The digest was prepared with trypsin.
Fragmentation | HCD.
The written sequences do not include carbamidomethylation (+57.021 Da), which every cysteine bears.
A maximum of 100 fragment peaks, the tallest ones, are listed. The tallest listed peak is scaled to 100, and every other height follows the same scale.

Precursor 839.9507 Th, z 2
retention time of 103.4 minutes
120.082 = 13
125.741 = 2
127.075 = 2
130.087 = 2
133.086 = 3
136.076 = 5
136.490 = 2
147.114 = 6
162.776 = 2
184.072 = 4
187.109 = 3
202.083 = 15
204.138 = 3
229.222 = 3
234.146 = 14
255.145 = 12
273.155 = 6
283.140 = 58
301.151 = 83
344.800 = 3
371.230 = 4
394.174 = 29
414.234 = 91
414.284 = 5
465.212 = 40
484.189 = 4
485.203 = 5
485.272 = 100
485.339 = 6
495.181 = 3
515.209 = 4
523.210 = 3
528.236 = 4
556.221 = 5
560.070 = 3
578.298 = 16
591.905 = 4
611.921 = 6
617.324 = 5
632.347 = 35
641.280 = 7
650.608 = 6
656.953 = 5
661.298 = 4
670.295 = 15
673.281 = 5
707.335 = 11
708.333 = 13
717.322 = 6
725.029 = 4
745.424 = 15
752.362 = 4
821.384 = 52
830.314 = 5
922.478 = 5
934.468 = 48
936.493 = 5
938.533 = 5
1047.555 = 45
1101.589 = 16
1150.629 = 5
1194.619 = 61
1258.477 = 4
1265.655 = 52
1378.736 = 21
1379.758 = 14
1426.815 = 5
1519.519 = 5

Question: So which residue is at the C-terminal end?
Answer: K (lysine).

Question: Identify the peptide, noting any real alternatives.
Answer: {"(carb)-ASVLAFLINELACSK": "confident, 99%"}

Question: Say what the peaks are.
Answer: y1 at 147.11, y2 at 234.15, y3 at 394.17, y4 at 465.21, y5 at 578.30, y6 at 707.34, y7 at 821.38, y8 at 934.47, y9 at 1047.56, y10 at 1194.62, y11 at 1265.66, y12 at 1378.74, b2 at 202.08, b3 at 301.15, b4 at 414.23, b5 at 485.27, b6 at 632.35, b7 at 745.42, b10 at 1101.59, y1-NH3 at 130.09, b2-H2O at 184.07, b3-H2O at 283.14, a3 at 273.16, int SV at 187.11, int SVLA at 371.23, immonium F at 120.08

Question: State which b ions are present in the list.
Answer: b2, b3, b4, b5, b6, b7 and b10.